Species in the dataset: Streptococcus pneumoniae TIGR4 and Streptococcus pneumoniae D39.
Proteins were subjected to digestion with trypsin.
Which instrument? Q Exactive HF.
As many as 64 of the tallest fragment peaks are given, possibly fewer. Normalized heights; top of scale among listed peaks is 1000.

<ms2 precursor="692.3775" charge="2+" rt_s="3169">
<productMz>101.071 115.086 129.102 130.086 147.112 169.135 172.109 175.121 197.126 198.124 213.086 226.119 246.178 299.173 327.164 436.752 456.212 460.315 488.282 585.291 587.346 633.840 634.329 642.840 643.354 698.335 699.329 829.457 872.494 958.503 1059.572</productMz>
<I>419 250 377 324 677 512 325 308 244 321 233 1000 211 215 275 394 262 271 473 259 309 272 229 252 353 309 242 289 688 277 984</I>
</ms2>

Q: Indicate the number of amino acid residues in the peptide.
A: Its length is 12 residues.

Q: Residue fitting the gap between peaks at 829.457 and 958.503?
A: The residue matching the gap of 129.046 is glutamate (E), residue mass 129.043.

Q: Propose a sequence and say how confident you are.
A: VPQTEELVNQVK (almost certain)

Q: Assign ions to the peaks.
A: 147.112 -> y1, 246.178 -> y2, 488.282 -> y4, 587.346 -> y5, 829.457 -> y7, 958.503 -> y8, 1059.572 -> y9, 642.840 -> y11++, 197.126 -> b2, 129.102 -> y1-H2O, 130.086 -> y1-NH3, 633.840 -> y11-H2O++, 634.329 -> y11-NH3++, 169.135 -> a2, 226.119 -> internal-PQ, 327.164 -> internal-PQT, 698.335 -> internal-PQTEEL, 101.071 -> immonium Q

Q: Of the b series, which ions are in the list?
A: b2.

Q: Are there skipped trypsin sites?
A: No, none.